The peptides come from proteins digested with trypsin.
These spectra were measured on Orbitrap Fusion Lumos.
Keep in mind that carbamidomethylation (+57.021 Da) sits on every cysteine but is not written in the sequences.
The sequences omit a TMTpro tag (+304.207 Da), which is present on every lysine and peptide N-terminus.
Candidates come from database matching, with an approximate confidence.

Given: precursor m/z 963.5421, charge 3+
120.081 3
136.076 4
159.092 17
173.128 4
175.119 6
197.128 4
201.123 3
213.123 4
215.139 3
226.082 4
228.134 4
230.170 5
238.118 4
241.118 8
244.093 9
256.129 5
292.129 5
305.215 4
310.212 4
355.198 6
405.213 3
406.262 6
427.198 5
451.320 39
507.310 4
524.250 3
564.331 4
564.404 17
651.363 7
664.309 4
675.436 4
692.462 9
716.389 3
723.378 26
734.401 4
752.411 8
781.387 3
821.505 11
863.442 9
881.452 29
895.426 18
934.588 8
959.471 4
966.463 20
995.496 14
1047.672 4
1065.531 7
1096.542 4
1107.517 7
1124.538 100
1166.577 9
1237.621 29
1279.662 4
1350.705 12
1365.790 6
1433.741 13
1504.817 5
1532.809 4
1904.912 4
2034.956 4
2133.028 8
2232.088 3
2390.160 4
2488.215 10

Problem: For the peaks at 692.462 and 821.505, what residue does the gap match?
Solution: Difference 129.043, in line with glutamate (E) (residue mass 129.043).

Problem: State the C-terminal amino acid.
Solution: Lysine [K].

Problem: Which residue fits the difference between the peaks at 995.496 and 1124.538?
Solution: Difference 129.042, in line with glutamate (E) (residue mass 129.043).

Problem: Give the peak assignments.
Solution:
451.320  y1 +K
564.404  y2 +I
692.462  y3 +Q
821.505  y4 +E
934.588  y5 +L
1047.672  y6 +L
406.262  b1 +T
507.310  b2 +T
564.331  b3 +G
651.363  b4 +S
752.411  b5 +T
881.452  b6 +E
995.496  b7 +N
1124.538  b8 +E
1237.621  b9 +I
1350.705  b10 +L
675.436  y3-NH3
734.401  b5-H2O
863.442  b6-H2O
1107.517  b8-NH3
1433.741  b11-H2O
1532.809  b12-H2O
1096.542  a8
173.128  TV-CO internal
197.128  LT-H2O internal
201.123  TV internal
215.139  LT internal
226.082  EN-H2O internal
228.134  VQ internal
244.093  EN internal
292.129  QY internal
405.213  QYL internal
136.076  immonium Y
305.215  intact tag

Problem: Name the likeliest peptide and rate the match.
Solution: {"TTGSTENEILTVQYLLEQIK": "near certain"}

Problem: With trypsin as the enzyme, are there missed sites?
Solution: Missed sites: 0.

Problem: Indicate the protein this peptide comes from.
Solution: Endoplasmic reticulum metallopeptidase 1 (Ermp1, Q3UVK0), residues 120 to 139.

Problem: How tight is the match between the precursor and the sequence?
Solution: m/z calculated: 963.5419. Resulting error: +0.2 ppm.

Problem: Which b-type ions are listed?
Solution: b1, b2, b3, b4, b5, b6, b7, b8, b9 and b10.